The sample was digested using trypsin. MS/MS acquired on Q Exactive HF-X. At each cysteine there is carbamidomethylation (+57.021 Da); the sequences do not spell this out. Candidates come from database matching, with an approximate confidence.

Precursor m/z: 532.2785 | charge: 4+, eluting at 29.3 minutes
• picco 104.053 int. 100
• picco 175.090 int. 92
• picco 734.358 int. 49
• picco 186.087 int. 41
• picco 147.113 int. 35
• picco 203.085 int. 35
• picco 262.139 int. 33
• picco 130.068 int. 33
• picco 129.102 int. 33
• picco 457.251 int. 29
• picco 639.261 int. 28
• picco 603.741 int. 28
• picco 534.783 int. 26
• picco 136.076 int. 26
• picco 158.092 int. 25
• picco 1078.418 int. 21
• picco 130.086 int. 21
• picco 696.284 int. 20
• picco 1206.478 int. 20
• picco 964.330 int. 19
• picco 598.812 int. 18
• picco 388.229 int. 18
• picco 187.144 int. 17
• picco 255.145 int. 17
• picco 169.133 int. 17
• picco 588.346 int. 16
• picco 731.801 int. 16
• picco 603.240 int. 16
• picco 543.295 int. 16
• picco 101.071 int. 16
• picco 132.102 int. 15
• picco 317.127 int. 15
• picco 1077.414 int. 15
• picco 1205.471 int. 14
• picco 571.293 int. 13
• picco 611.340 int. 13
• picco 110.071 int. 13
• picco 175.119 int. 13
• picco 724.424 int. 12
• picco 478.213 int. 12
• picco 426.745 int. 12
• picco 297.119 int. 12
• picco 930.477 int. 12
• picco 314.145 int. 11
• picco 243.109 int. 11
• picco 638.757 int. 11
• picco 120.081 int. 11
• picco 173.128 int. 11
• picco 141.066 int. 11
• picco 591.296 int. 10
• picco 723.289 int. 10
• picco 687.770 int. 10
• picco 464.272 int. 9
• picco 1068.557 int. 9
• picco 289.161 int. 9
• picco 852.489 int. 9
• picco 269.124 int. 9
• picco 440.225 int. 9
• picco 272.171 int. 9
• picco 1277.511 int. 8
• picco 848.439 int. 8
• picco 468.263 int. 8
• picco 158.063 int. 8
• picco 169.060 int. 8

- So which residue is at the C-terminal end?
  Arginine, i.e. R.

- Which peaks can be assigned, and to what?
  175.119: y1+ | 457.251: y4+ | 571.293: y5+ | 734.358: y6+ | 930.477: y8+ | 464.272: b4+ | 611.340: b5+ | 724.424: b6+ | 852.489: b7+ | 426.745: b7++ | 1068.557: b9+ | 534.783: b9++ | 598.812: b10++ | 158.092: y1-NH3+ | 440.225: y4-NH3+ | 468.263: b8-H2O++ | 269.124: NPG internal | 101.071: imm. Q | 110.071: imm. H | 120.081: imm. F | 136.076: imm. Y

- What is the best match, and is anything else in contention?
  RGHLFLQTDQPVYNPGQR
Confidence in the match: secure

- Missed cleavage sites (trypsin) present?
  It contains 1, located after R1.